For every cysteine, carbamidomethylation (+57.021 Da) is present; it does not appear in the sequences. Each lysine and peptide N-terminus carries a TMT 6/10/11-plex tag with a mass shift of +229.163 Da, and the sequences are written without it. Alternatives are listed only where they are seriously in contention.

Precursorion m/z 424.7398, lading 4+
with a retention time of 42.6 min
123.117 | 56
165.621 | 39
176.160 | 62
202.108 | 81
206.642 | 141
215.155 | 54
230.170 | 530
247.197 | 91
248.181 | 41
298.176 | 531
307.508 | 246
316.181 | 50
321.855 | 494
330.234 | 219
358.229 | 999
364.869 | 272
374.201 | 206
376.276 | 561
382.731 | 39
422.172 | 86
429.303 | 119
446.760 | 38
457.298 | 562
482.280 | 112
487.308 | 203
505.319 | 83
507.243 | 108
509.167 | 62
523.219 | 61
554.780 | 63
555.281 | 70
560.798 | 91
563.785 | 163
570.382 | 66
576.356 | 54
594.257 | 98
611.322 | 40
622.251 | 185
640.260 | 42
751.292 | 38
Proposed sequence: QVLLAQAEAEK with a calcium ion in place of two protons (+37.947 Da) (unlocalised), 0.90
Observed mass: 1694.930 Da
Ion assignments: cleaved tag at 230.170; a1 at 330.234; b1 at 358.229; y1 at 376.276; a2 at 429.303; b2 at 457.298; y2-H2O at 487.308; y2 at 505.319; y7++ at 507.243; y8-H2O++ at 554.780; y8-H2O++ 13C at 555.281; y8++ at 563.785; b3 at 570.382; y3 at 576.356; y9-H2O++ at 611.322

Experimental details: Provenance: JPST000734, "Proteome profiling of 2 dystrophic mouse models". organism=Mus musculus. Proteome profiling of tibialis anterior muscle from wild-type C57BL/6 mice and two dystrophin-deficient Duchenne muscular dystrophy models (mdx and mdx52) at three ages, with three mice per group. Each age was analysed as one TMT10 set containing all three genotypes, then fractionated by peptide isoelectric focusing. Recorded for this sample: strain: C57BL/6 background; material: tibialis anterior muscle; health: mixed: healthy and Duchenne muscular dystrophy models; time: 16 weeks of age; multiplexed genotypes: wild type, mdx, mdx52 (3 mice each); fraction: IEF fraction 61. Proteolytic enzyme: trypsin. Instrument: Q Exactive; fragmentation: HCD.